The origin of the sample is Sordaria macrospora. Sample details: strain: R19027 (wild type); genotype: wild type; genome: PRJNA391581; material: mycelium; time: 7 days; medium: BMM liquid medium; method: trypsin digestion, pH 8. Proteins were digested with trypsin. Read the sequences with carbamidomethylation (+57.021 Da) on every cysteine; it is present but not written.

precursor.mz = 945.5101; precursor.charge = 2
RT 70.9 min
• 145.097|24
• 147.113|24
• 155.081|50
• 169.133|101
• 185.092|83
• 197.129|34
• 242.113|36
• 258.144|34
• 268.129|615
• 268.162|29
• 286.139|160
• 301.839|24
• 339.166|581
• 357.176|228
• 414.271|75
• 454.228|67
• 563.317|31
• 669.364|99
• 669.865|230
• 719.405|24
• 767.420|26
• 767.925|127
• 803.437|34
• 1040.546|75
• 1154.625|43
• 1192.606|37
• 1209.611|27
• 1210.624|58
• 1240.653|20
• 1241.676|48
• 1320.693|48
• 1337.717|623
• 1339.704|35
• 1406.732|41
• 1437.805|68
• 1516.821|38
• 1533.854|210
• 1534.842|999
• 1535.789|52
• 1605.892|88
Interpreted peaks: 147.113 = y1 | 563.317 = y5 | 1040.546 = y9 | 1337.717 = y12 | 669.364 = y12²⁺ | 767.420 = y14²⁺ | 185.092 = b2 | 286.139 = b3 | 357.176 = b4 | 454.228 = b5 | 1320.693 = y12-NH3 | 1516.821 = y14-NH3 | 268.129 = b3-H2O | 339.166 = b4-H2O | 1406.732 = b14-H2O | 258.144 = a3 | 169.133 = int(PV-CO) | 197.129 = int(PV)
Candidate sequences:
  [+42.0106]-AATAPVPSLSFSRPTFAK (confidence 99%)
PTMs: acetylation on the N-terminus
Elemental formula: C87H136N22O25
Monoisotopic mass: 1889.0047 Da
Matched intensity: 55%
Backbone bonds with an ion: 8 of 17
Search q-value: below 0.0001
From protein: Ribosomal RNA-processing protein 43 (SMACR_02888, A0A8S8ZH46)
Location: 2-19
Measured neutral mass: 1889.006 Da
Order not fixed by the main ion series: A1-A2, P7-L9, S10-R13, P14-A17